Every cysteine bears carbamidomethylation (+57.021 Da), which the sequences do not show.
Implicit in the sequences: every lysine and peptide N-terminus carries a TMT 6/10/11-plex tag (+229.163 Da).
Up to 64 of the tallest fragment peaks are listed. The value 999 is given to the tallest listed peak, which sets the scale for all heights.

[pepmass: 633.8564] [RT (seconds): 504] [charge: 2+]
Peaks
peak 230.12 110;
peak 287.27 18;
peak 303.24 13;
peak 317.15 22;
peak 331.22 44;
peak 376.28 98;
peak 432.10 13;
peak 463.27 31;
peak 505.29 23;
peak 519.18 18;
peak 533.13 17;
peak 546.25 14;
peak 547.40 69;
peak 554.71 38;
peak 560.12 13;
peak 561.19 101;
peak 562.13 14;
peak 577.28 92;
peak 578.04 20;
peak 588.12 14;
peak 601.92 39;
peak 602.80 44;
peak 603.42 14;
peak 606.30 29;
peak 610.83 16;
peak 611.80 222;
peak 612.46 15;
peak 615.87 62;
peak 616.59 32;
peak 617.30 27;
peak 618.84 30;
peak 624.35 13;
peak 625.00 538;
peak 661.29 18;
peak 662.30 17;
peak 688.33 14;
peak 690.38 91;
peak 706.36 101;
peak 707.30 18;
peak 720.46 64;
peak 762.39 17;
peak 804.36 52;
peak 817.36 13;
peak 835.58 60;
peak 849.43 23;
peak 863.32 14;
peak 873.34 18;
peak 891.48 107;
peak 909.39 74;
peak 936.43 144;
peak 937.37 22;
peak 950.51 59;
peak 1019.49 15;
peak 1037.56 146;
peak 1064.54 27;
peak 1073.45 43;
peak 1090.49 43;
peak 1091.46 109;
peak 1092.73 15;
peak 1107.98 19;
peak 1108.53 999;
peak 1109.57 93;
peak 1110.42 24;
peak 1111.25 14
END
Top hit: STENTEK
Chance of being right: 99%
Alternative assignments: nothing close
Calculated monoisotopic mass: 1265.6869 Da
Share of listed intensity explained: 24%
Measured neutral mass: 1265.698 Da
Residues whose order the peaks leave open: none
Annotation:
- y1 +K, 376.28
- y2 +E, 505.29
- y3 +T, 606.30
- y4 +N, 720.46
- y5 +E, 849.43
- y6 +T, 950.51
- b1 +S, 317.15
- b3 +TE, 547.40
- b5 +NT, 762.39
- b6 +E, 891.48
- precursor-H2O²⁺, 625.00

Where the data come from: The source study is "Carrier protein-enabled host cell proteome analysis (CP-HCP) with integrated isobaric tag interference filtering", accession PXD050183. Sample organism: Escherichia coli. The sample: strain: DH5-alpha; material: cell lysate digest; medium: LB broth. Proteolysis was carried out with trypsin. Instrument: Orbitrap Fusion; fragmentation: CID. Fragment masses are of low resolution, good to about 0.5 m/z.